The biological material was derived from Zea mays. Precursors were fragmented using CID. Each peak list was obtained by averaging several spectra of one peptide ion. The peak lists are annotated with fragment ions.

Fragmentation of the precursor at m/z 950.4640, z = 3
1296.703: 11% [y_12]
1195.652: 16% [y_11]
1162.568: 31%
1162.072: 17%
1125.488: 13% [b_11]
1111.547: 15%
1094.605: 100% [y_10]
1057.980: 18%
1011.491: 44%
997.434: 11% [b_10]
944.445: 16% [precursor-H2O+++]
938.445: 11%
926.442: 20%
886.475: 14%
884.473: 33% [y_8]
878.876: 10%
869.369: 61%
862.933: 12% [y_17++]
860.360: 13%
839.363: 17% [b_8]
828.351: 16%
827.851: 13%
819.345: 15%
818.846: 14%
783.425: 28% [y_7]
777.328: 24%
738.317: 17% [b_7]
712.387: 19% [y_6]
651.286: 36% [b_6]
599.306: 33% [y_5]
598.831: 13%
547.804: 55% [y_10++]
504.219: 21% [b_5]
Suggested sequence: PAGMFFSTGTQGGGQETTPLTAITQLTH (probable)
Formula: C124H193N33O42S | Monoisotopic mass: 2848.3702 Da | Share of listed intensity explained: 56% | Backbone bonds with an ion: 13 of 27 | Order not fixed by the main ion series: P1-F5, G9-T10, G12-E16, P19-L20, T24-H28